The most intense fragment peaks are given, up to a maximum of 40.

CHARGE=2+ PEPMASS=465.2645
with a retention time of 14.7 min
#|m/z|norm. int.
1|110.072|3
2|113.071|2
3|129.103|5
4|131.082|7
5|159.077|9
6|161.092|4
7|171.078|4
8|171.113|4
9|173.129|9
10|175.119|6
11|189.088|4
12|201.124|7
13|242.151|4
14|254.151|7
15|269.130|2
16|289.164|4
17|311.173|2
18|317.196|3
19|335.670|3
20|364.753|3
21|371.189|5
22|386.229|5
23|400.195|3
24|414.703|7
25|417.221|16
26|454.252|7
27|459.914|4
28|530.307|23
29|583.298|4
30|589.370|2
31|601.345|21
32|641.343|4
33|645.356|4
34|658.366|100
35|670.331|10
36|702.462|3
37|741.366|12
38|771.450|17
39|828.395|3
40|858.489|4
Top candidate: ASLGALQNR
Confidence: very high
PTMs: none
Chemical formula: C38H68N14O13
Error: +5.8 ppm
Bond coverage: 8 of 8
Order not fixed by the main ion series: none
Matched peaks: 131.082 = a2 | 159.077 = b2 | 171.113 = int(LG) | 173.129 = int(SL-28) | 175.119 = y1 | 201.124 = int(SL) | 242.151 = int(LQ) | 254.151 = b3-18 | 289.164 = y2 | 311.173 = b4-18 | 386.229 = y7^2+ | 400.195 = y3-17 | 417.221 = y3 | 530.307 = y4 | 601.345 = y5 | 641.343 = y6-17 | 658.366 = y6 | 771.450 = y7 | 858.489 = y8

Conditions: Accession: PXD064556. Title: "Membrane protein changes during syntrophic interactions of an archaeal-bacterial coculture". Species listed for the study: Nitratidesulfovibrio vulgaris str. Hildenborough and Methanococcus maripaludis S2. Conditions of this sample: material: whole cells; medium: CCMA medium, anaerobic, 37 °C; time: stationary phase. The proteins had been digested by trypsin. The instrument was Orbitrap Exploris 480, and the fragmentation method was HCD.